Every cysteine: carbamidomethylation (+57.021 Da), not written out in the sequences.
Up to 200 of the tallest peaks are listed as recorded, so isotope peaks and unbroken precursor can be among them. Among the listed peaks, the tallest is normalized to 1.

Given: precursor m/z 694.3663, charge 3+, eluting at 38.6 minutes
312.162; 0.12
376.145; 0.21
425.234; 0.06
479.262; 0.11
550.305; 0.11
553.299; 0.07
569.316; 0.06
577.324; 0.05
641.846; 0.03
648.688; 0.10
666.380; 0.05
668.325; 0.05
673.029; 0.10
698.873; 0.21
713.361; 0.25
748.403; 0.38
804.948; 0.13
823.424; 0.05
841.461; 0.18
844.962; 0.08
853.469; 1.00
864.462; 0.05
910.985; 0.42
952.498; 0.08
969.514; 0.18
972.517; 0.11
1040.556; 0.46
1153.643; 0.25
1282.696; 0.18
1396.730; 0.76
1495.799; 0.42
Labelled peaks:
  853.469 y15++
  1396.730 y12
  1040.556 y9
  910.985 y16++
  1495.799 y13
  748.403 y13++
  1153.643 y10
  713.361 y6
  698.873 y12++
  1282.696 y11
  841.461 y7
  969.514 y8
  804.948 y14++
  479.262 y4
  550.305 y5
  673.029 p-CH4SO+++
  844.962 y15-NH3++
  952.498 y8-NH3
  553.299 internal PIVNE
  569.316 y15+++
  577.324 y10++
  641.846 y11++
Best hit: M[+15.9949]IDPIVNELAQKYAGQFK (firm, 99%)
Mods: oxidation on M1
Molecular formula: C94H149N23O28S
Calculated monoisotopic mass: 2080.0663 Da
Precursor mass error: +5.2 ppm
Bond coverage: 13 of 17
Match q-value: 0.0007

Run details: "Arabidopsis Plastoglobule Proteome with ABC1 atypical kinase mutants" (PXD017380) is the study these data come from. Organism(s): Arabidopsis thaliana. Sample details: strain: Col-0; time: 2.5 weeks growth; medium: soil, 16 hour photoperiod. Proteins were digested with trypsin. Spectrometer: Q Exactive.